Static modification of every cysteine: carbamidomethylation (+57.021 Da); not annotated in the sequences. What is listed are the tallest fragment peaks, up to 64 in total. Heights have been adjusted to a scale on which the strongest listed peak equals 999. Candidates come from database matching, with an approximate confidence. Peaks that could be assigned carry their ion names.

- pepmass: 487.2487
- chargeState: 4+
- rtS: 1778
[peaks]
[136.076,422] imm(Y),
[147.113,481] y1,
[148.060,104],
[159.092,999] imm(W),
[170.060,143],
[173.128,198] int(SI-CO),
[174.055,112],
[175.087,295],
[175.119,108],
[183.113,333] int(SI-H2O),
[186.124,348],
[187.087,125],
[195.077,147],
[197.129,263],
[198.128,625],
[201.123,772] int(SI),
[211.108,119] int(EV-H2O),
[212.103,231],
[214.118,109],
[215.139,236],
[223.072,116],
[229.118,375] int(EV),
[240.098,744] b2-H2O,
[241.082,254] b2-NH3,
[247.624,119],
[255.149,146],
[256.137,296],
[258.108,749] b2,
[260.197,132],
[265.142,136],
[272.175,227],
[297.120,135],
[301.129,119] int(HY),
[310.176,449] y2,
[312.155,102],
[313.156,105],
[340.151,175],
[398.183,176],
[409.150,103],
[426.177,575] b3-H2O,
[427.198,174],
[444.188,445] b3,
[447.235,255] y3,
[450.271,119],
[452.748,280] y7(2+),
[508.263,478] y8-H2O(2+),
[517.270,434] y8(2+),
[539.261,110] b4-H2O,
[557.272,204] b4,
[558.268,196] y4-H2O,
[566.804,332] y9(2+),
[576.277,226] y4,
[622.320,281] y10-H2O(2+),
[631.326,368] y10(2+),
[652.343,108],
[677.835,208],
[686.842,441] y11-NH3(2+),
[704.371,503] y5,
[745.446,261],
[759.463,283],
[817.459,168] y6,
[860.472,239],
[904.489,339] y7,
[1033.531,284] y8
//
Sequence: EQWLQEVESIKEHYK
Match confidence: near certain, 99%
Lower-ranked matches: n/a
Mods: none
Monoisotopic mass: 1944.9581 Da
Precursor error: +3.9 ppm
Share of listed intensity explained: 66%
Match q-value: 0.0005
From protein: Phosphoenolpyruvate carboxykinase [GTP] (pckG, A3DJE3)
Protein positions: 565-579
Measured neutral mass: 1944.966 Da

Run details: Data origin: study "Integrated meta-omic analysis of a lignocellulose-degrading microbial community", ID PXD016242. Conditions of this sample: organism: SEM1b microbial consortium (Ruminiclostridium thermocellum, Coprothermobacter proteolyticus, Methanothermobacter thermautotrophicus and others); material: cells from culture; medium: spruce cellulose medium; time: 13 h. Protease for the digest: trypsin. Acquired on Q Exactive with HCD.